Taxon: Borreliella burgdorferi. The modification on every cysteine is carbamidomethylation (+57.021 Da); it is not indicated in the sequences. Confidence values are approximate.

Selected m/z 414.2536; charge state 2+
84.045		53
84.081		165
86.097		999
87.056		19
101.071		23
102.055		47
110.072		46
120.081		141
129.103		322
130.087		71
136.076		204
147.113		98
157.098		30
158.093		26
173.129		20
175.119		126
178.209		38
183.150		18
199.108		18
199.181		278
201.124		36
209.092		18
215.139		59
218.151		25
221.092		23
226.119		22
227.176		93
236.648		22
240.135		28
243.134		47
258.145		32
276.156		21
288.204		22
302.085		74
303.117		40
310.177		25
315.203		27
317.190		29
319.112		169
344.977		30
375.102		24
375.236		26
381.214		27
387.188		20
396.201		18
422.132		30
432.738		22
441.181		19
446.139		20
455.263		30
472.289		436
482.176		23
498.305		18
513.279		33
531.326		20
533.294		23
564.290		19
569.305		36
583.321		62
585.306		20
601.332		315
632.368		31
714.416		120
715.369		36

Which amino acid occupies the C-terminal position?
Arginine [R].

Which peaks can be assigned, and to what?
86.097 Imm-L/I; 158.093 y1-NH3; 175.119 y1; 199.108 internal-TP; 199.181 a2; 227.176 b2; 288.204 y2; 583.321 y5-H2O; 601.332 y5; 714.416 y6

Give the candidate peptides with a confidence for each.
#1 ILN[+0.9840]TPIR, probability 0.99

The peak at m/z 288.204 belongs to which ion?
The peak at m/z 288.204 belongs to y2, i.e. the last 2 residues (IR), charge 1+.

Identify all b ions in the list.
b2.

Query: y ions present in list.
y1, y2, y5 and y6.

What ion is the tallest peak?
m/z: 86.097 | Ion: Imm-L/I | Description: the immonium ion of leucine or isoleucine